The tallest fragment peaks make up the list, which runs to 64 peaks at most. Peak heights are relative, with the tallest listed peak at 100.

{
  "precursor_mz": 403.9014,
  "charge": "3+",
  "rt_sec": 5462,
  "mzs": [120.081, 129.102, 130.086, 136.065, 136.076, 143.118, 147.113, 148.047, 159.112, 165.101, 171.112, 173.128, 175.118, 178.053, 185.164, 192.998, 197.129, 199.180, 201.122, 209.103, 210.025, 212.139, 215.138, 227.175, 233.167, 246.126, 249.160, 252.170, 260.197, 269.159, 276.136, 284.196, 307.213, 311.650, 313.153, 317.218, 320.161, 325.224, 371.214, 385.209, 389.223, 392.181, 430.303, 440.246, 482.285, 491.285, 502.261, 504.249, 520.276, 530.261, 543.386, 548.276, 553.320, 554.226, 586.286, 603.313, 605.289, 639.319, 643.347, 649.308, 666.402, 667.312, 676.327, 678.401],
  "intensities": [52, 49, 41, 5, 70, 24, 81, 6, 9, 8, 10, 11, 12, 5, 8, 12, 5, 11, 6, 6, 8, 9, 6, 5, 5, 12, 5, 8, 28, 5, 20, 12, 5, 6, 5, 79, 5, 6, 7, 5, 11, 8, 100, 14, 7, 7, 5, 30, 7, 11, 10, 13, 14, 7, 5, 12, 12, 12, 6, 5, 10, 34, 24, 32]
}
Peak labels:
mz,ion
147.113,y1
260.197,y2
317.218,y3
159.112,y3(2+)
430.303,y4
543.386,y5
276.136,b2
389.223,b3
504.249,b4
667.312,b5
129.102,y1-H2O
130.086,y1-NH3
212.139,b2-CH4SO
325.224,b3-CH4SO
371.214,b3-H2O
603.313,b5-CH4SO
649.308,b5-H2O
639.319,a5
143.118,int(LG-CO)
171.112,int(LG)
199.180,int(IL-CO)
227.175,int(IL)
284.196,int(ILG)
392.181,int(LDY)
520.276,int(KLDY)
136.076,Imm-Y
Candidate: M[Oxidation]KLDYILGLK
Confidence: firm
Modified residues: oxidation on M1
Calculated mass: 1208.6839 Da
Precursor error: -1.2 ppm
Cleavages seen: 8 of 9
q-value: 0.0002
Neutral mass: 1208.682 Da
Stretches of unproven order: M1-K2

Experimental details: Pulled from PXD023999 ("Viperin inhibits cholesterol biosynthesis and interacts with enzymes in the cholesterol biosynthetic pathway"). Sample from Homo sapiens. Recorded for this sample: strain: HEK293T; material: cells; genotype: 3x-FLAG empty vector; treatment: anti-FLAG pull-down; extract: anti-FLAG immunoprecipitation. Cleaved with trypsin. Measured on Orbitrap Fusion (HCD).